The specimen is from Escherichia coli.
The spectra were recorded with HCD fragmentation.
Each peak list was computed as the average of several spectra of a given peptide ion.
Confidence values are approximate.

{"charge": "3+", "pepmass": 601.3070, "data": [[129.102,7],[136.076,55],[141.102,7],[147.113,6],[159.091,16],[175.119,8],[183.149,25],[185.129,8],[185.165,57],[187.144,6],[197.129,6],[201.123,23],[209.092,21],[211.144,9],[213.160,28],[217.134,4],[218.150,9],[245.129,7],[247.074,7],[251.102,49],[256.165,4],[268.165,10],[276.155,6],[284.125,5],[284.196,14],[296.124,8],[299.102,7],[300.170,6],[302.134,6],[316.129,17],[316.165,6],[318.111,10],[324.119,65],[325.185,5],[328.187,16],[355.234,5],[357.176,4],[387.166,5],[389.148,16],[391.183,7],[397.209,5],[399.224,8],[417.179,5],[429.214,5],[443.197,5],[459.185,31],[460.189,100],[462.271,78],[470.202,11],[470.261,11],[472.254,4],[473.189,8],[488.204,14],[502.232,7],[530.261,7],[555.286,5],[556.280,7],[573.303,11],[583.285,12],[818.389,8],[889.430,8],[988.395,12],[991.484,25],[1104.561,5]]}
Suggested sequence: DLDEIITIAGQELN[Deamidated]EK
Est. probability: 0.90
PTMs: deamidation on N14
Formula: C77H128N18O31
Organism: Escherichia coli
Order not fixed by the main ion series: D1-E4, I5-I8, G10-L13
Ions assigned: y1-H2O at 129.102, y1 at 147.113, a2 at 201.123, y2 at 276.155, y3 at 391.183, b4 at 473.189, y7 at 818.389, y8 at 889.430